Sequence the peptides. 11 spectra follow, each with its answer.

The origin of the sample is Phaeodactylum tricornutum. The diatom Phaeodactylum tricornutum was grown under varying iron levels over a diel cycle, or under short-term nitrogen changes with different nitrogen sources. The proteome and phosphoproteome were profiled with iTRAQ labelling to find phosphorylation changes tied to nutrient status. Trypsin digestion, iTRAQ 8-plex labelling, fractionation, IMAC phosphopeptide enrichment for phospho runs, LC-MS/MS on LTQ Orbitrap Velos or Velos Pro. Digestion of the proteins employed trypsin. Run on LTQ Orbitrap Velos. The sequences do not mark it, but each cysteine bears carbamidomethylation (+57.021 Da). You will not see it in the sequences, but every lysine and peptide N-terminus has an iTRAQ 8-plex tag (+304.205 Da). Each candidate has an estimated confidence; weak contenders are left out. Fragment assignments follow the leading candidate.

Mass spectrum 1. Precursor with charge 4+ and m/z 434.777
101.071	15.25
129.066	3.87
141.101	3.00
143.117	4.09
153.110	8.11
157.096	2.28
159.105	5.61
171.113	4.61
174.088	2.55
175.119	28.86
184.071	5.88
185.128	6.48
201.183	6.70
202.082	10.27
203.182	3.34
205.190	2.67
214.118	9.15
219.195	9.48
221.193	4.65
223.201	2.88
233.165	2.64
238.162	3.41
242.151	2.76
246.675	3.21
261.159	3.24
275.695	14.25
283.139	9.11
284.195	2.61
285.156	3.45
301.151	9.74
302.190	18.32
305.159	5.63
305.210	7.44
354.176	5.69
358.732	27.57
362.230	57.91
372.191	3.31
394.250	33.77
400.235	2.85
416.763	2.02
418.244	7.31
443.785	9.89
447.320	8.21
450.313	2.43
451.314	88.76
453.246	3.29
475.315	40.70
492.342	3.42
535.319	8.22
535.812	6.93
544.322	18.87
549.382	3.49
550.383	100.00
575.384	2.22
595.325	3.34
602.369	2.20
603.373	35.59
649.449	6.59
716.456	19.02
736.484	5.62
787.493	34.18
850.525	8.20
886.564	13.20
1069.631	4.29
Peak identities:
m/z 451.314: y1
m/z 550.383: y2
m/z 275.695: y2(2+)
m/z 649.449: y3
m/z 736.484: y4
m/z 850.525: y5
m/z 362.230: b1
m/z 475.315: b2
m/z 603.373: b3
m/z 716.456: b4
m/z 787.493: b5
m/z 886.564: b6
m/z 416.763: y5-H2O(2+)
m/z 1069.631: b8-H2O
m/z 447.320: a2
m/z 575.384: a3
m/z 143.117: internal-AV-CO
m/z 171.113: internal-AV
m/z 174.088: internal-NS-CO
m/z 184.071: internal-NS-H2O
m/z 185.128: internal-LA
m/z 202.082: internal-NS
m/z 214.118: internal-VN
m/z 283.139: internal-VNS-H2O
m/z 284.195: internal-LAV
m/z 285.156: internal-AVN
m/z 301.151: internal-VNS
m/z 101.071: immonium Q
m/z 305.210: intact tag
Peptide: GIQLAVNSVVK (99%)
Calculated monoisotopic mass: 1735.0817 Da; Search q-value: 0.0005; Protein: Mitochondria-targeted chaperonin (CPN60_1, B7FQ72)

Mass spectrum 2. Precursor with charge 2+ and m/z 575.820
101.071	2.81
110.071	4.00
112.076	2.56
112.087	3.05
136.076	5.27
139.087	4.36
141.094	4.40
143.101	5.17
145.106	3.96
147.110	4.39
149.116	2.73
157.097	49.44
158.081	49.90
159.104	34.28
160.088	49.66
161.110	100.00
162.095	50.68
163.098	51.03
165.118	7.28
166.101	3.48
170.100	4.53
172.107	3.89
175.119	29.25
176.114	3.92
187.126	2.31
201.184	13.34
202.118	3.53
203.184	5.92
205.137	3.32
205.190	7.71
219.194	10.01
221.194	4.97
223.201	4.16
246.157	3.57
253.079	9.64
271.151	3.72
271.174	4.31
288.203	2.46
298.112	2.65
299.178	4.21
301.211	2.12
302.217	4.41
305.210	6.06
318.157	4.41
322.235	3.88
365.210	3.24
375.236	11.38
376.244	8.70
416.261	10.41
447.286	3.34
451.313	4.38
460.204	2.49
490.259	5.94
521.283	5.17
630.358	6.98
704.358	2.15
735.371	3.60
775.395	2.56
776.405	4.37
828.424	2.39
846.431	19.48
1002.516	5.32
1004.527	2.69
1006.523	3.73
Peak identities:
m/z 175.119: y1
m/z 288.203: y2
m/z 375.236: y3
m/z 490.259: y4
m/z 704.358: y6
m/z 775.395: y7
m/z 447.286: b2
m/z 776.405: b5
m/z 271.174: y2-NH3
m/z 112.087: immonium R-NH3
m/z 305.210: intact tag
Peptide: AAVDDSLR (90%)
Calculated monoisotopic mass: 1149.6297 Da; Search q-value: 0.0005; Protein: RRM domain-containing protein (PHATRDRAFT_38881, B7G737)

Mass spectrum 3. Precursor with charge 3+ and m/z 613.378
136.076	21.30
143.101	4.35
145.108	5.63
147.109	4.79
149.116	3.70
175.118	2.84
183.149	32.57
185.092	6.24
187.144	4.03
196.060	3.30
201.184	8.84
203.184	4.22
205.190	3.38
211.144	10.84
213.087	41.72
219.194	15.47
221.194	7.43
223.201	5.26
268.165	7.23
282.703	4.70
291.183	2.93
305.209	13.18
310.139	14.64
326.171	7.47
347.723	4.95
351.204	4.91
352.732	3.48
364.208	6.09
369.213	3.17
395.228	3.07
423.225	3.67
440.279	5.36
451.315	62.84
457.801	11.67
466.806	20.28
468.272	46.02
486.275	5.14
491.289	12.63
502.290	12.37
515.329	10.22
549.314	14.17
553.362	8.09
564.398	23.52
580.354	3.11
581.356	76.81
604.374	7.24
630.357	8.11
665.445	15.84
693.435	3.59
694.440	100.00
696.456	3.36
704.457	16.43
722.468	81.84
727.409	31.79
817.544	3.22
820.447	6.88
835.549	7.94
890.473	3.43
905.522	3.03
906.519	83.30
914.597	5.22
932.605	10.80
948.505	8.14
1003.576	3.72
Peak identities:
m/z 451.315: y1
m/z 564.398: y2
m/z 282.703: y2(2+)
m/z 665.445: y3
m/z 722.468: y4
m/z 835.549: y5
m/z 932.605: y6
m/z 466.806: y6(2+)
m/z 468.272: b1
m/z 581.356: b2
m/z 694.440: b3
m/z 906.519: b5
m/z 1003.576: b6
m/z 704.457: y4-H2O
m/z 352.732: y4-H2O(2+)
m/z 817.544: y5-H2O
m/z 914.597: y6-H2O
m/z 457.801: y6-H2O(2+)
m/z 440.279: a1
m/z 553.362: a2
m/z 183.149: internal-LP-CO
m/z 185.092: internal-PD-CO
m/z 211.144: internal-LP
m/z 213.087: internal-PD
m/z 268.165: internal-PIG
m/z 310.139: internal-PDP
m/z 326.171: internal-LPD
m/z 369.213: internal-PIGT
m/z 136.076: immonium Y
m/z 305.209: intact tag
Peptide: YLLPDPIGTLK (99%)
Calculated monoisotopic mass: 1837.1174 Da; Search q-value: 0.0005; Protein: Thiazole synthase (thiG, A0T0L1)

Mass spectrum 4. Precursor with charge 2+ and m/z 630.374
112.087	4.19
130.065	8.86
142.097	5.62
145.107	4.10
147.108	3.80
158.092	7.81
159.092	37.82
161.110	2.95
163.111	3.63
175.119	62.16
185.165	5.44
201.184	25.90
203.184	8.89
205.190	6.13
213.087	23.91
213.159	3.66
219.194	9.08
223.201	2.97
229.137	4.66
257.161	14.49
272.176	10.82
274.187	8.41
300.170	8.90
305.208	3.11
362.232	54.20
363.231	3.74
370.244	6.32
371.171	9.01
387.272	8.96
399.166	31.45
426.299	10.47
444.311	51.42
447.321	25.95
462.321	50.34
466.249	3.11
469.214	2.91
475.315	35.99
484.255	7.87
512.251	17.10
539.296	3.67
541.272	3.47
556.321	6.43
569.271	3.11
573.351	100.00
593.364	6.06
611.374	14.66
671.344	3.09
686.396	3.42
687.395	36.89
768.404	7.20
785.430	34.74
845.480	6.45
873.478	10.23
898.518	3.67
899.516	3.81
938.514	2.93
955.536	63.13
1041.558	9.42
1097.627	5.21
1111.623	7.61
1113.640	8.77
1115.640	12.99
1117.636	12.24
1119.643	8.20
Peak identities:
m/z 175.119: y1
m/z 274.187: y2
m/z 387.272: y3
m/z 573.351: y4
m/z 785.430: y6
m/z 898.518: y7
m/z 362.232: b1
m/z 475.315: b2
m/z 687.395: b4
m/z 873.478: b5
m/z 158.092: y1-NH3
m/z 257.161: y2-NH3
m/z 370.244: y3-NH3
m/z 556.321: y4-NH3
m/z 671.344: y5-NH3
m/z 768.404: y6-NH3
m/z 447.321: a2
m/z 845.480: a5
m/z 185.165: internal-LV-CO
m/z 213.087: internal-PD
m/z 213.159: internal-LV
m/z 272.176: internal-WL-CO
m/z 300.170: internal-WL
m/z 399.166: internal-PDW
m/z 512.251: internal-LPDW
m/z 112.087: immonium R-NH3
m/z 159.092: immonium W
m/z 899.516: y7 13C
Peptide: GLPDWLVR (99%)
Calculated monoisotopic mass: 1258.7341 Da; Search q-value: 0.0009; Protein: NAD(P)-binding domain-containing protein (PTTT1_LOCUS31397, A0A8J9SAC1)

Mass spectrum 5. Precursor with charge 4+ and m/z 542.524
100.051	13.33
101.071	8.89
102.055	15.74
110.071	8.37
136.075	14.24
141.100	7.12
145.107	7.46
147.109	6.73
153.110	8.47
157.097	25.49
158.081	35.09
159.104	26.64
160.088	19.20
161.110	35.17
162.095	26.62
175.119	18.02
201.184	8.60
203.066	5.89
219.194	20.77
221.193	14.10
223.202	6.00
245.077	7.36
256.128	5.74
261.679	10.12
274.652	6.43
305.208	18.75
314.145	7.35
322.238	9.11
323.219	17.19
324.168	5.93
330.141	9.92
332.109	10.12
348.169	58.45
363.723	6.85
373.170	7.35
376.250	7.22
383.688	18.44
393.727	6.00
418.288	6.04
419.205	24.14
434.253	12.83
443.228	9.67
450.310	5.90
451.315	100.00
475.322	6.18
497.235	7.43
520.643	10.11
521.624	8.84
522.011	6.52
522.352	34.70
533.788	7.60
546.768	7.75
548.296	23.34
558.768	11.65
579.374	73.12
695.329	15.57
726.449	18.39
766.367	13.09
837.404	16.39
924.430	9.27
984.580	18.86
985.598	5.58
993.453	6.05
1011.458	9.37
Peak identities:
m/z 451.315: y1
m/z 522.352: y2
m/z 261.679: y2(2+)
m/z 579.374: y3
m/z 726.449: y4
m/z 363.723: y4(2+)
m/z 434.253: b1
m/z 548.296: b2
m/z 695.329: b3
m/z 766.367: b4
m/z 837.404: b5
m/z 924.430: b6
m/z 1011.458: b7
m/z 993.453: b7-H2O
m/z 332.109: internal-SDE
m/z 102.055: immonium E
m/z 305.208: intact tag
Peptide: ENM[Oxidation]AASSVSDEFGAK (99%)
Calculated monoisotopic mass: 2166.0724 Da; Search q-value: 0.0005; Protein: GYF domain-containing protein (PTTT1_LOCUS45594, A0A8J9SV53)

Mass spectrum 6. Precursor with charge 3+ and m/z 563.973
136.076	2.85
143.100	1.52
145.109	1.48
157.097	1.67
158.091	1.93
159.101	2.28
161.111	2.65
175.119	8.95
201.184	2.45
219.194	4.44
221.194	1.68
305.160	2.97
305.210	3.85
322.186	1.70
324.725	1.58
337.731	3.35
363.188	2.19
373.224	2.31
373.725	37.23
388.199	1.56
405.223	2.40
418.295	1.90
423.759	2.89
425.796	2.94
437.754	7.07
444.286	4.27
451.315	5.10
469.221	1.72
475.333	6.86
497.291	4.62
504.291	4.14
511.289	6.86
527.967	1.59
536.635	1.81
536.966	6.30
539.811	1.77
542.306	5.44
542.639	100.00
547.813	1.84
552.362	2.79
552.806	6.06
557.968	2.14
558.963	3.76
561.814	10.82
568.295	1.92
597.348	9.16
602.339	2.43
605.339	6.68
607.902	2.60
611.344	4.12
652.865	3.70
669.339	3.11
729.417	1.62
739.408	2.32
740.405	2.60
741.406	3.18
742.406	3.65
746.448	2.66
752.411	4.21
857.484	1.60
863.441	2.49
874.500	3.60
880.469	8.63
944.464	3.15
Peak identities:
m/z 175.119: y1
m/z 322.186: y2
m/z 469.221: y3
m/z 568.295: y4
m/z 669.339: y5
m/z 944.464: y7
m/z 746.448: b4
m/z 373.725: b4(2+)
m/z 874.500: b5
m/z 437.754: b5(2+)
m/z 511.289: b6(2+)
m/z 561.814: b7(2+)
m/z 611.344: b8(2+)
m/z 158.091: y1-NH3
m/z 305.160: y2-NH3
m/z 405.223: y3-CH4SO
m/z 504.291: y4-CH4SO
m/z 605.339: y5-CH4SO
m/z 752.411: y6-CH4SO
m/z 880.469: y7-CH4SO
m/z 729.417: b4-NH3
m/z 857.484: b5-NH3
m/z 552.806: b7-H2O(2+)
m/z 602.339: b8-H2O(2+)
m/z 542.639: precursor-CH4SO(3+)
m/z 557.968: precursor-H2O(3+)
m/z 305.210: intact tag
Peptide: RVADQFTVM[Oxidation]FR (99%)
Calculated monoisotopic mass: 1688.8975 Da; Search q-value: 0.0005

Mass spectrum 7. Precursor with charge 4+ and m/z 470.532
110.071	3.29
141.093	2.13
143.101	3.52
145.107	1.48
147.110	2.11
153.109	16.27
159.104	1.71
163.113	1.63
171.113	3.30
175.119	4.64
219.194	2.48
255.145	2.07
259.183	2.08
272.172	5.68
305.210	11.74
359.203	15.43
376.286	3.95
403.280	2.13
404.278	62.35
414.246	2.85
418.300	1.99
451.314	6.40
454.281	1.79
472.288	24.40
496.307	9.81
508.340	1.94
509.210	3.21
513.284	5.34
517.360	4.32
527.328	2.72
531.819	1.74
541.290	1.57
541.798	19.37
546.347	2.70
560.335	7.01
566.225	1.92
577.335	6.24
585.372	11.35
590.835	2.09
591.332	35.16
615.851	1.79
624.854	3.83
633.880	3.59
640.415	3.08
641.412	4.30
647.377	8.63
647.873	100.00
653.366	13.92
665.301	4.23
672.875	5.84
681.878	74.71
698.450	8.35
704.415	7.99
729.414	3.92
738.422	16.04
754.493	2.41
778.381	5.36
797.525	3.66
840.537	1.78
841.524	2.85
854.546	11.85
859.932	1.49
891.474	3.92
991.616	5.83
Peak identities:
m/z 175.119: y1
m/z 272.172: y2
m/z 359.203: y3
m/z 472.288: y4
m/z 585.372: y5
m/z 698.450: y6
m/z 797.525: y7
m/z 854.546: y8
m/z 496.307: y9(2+)
m/z 531.819: y10(2+)
m/z 560.335: y11(2+)
m/z 624.854: y12(2+)
m/z 653.366: y13(2+)
m/z 681.878: y14(2+)
m/z 738.422: y15(2+)
m/z 404.278: b1
m/z 517.360: b2
m/z 513.284: b8(2+)
m/z 541.798: b9(2+)
m/z 591.332: b10(2+)
m/z 647.873: b11(2+)
m/z 704.415: b12(2+)
m/z 255.145: y2-NH3
m/z 454.281: y4-H2O
m/z 615.851: y12-H2O(2+)
m/z 672.875: y14-H2O(2+)
m/z 729.414: y15-H2O(2+)
m/z 376.286: a1
m/z 171.113: internal-LG
m/z 110.071: immonium H
m/z 305.210: intact tag
Peptide: VLGGEGAHGVLILSPR (99%)
Calculated monoisotopic mass: 1878.0994 Da; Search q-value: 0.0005; Protein: phosphoserine transaminase (PTTT1_LOCUS269, A0A8J9WZU8)

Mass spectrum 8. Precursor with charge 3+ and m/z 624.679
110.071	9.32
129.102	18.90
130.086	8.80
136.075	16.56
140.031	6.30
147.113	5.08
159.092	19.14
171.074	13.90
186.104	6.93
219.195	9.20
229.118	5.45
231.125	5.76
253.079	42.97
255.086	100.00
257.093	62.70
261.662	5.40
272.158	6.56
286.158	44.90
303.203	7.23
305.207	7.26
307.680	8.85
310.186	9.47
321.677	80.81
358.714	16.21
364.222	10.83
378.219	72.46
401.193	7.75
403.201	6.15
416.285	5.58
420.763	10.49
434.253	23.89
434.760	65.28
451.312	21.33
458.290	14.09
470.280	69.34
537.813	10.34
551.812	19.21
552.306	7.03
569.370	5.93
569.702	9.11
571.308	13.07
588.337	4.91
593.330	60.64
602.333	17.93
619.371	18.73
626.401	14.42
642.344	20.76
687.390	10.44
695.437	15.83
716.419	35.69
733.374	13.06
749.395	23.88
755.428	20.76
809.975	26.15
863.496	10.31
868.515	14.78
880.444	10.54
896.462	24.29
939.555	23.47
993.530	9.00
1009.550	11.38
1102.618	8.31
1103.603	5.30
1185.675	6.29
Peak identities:
m/z 261.662: y4(2+)
m/z 619.371: y5
m/z 310.186: y5(2+)
m/z 716.419: y6
m/z 358.714: y6(2+)
m/z 863.496: y7
m/z 749.395: b4
m/z 896.462: b5
m/z 1009.550: b6
m/z 602.333: y5-NH3
m/z 110.071: immonium H
Peptide: TLDDFLFPPHLPR (90%)
Calculated monoisotopic mass: 1871.0248 Da; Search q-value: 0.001; Protein: Uncharacterized protein (PTTT1_LOCUS16077, A0A8J9S2Z0)

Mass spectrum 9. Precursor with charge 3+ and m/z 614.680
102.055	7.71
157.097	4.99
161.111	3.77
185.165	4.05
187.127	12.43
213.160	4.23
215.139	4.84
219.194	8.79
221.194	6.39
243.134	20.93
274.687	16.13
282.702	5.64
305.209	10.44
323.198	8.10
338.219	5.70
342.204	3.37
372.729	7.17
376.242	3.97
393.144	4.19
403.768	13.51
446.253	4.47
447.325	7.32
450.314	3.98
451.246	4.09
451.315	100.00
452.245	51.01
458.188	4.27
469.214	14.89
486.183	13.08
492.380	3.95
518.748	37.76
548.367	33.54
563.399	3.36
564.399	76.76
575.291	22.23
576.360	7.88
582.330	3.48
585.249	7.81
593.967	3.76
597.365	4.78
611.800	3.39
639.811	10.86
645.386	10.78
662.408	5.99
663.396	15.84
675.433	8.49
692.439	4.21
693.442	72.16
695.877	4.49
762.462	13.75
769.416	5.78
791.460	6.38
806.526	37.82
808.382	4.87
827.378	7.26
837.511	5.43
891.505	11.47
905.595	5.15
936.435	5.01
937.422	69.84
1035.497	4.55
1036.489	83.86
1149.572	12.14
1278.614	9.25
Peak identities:
m/z 451.315: y1
m/z 564.399: y2
m/z 282.702: y2(2+)
m/z 693.442: y3
m/z 806.526: y4
m/z 403.768: y4(2+)
m/z 905.595: y5
m/z 452.245: b1
m/z 808.382: b5
m/z 937.422: b6
m/z 1036.489: b7
m/z 1149.572: b8
m/z 1278.614: b9
m/z 675.433: y3-H2O
m/z 338.219: y3-H2O(2+)
m/z 185.165: internal-VI-CO
m/z 213.160: internal-VI
m/z 215.139: internal-IE-CO
m/z 243.134: internal-IE
m/z 342.204: internal-EVI
m/z 486.183: internal-PSDGE
m/z 585.249: internal-PSDGEV
m/z 102.055: immonium E
m/z 305.209: intact tag
Peptide: M[Oxidation]PSDGEVIELK (99%)
Calculated monoisotopic mass: 1841.0066 Da; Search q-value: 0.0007; Protein: Cleavage and polyadenylation specificity factor subunit 2 (PHATRDRAFT_52285, B7G4U2)

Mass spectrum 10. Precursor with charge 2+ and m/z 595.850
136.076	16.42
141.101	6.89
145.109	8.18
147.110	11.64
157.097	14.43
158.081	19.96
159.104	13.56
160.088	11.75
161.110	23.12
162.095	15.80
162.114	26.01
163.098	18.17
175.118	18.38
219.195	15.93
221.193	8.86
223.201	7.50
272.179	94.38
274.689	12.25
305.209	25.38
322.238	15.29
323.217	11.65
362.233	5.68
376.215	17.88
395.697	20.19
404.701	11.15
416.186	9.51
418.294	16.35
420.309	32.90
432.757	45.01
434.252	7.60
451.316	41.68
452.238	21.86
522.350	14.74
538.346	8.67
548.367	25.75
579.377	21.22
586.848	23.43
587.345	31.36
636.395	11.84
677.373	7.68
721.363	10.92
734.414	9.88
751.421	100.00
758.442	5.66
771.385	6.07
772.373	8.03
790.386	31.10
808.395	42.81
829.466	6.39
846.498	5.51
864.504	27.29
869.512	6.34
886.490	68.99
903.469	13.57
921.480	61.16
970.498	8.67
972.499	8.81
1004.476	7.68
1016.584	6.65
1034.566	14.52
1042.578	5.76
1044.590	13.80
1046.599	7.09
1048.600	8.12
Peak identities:
m/z 175.118: y1
m/z 829.466: y7
m/z 362.233: b1
m/z 869.512: b6
m/z 1016.584: b7
m/z 586.848: precursor-H2O(2+)
m/z 305.209: intact tag
m/z 587.345: precursor-H2O(2+) 13C
Peptide: GAHSVLFR (85%); other (15%)
Calculated monoisotopic mass: 1189.6874 Da; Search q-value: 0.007; Protein: Large ribosomal subunit protein bL20c (rpl20, A0T0F6)

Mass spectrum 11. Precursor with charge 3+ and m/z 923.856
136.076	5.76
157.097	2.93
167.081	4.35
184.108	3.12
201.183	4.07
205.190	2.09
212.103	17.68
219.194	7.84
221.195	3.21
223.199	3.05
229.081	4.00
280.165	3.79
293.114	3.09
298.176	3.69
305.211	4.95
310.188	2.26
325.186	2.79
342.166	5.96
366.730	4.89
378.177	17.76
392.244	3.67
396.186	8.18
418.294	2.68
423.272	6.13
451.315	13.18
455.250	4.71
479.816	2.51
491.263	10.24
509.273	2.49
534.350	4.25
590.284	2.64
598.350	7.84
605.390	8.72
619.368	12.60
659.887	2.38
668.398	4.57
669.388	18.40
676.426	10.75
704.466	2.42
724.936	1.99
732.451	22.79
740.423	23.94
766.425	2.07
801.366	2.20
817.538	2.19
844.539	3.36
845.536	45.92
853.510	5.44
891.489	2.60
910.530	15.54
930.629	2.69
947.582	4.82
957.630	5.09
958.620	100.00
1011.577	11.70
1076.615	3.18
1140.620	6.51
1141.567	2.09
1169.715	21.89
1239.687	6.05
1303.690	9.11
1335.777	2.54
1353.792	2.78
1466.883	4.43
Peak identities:
m/z 451.315: y1
m/z 598.350: y2
m/z 669.388: y3
m/z 740.423: y4
m/z 853.510: y5
m/z 910.530: y6
m/z 1011.577: y7
m/z 1140.620: y8
m/z 1303.690: y9
m/z 392.244: b1
m/z 619.368: b3
m/z 732.451: b4
m/z 845.536: b5
m/z 958.620: b6
m/z 1169.715: b8
m/z 1353.792: b10
m/z 1466.883: b11
m/z 534.350: y2-CH4SO
m/z 605.390: y3-CH4SO
m/z 676.426: y4-CH4SO
m/z 947.582: y7-CH4SO
m/z 1076.615: y8-CH4SO
m/z 1239.687: y9-CH4SO
m/z 1335.777: b10-H2O
m/z 817.538: a5
m/z 930.629: a6
m/z 184.108: internal-PN-CO
m/z 212.103: internal-PN
m/z 280.165: internal-PSI-H2O
m/z 293.114: internal-YE
m/z 298.176: internal-PSI
m/z 325.186: internal-LPN
m/z 396.186: internal-PNPS
m/z 509.273: internal-PNPSI
m/z 590.284: internal-PSIYE
m/z 136.076: immonium Y
m/z 305.211: intact tag
Peptide: SVQLLLPNPSIYETGIAAM[Oxidation]K (99%)
Calculated monoisotopic mass: 2768.5608 Da; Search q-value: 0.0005; Protein: Uncharacterized protein (PHATRDRAFT_48181, B7G691)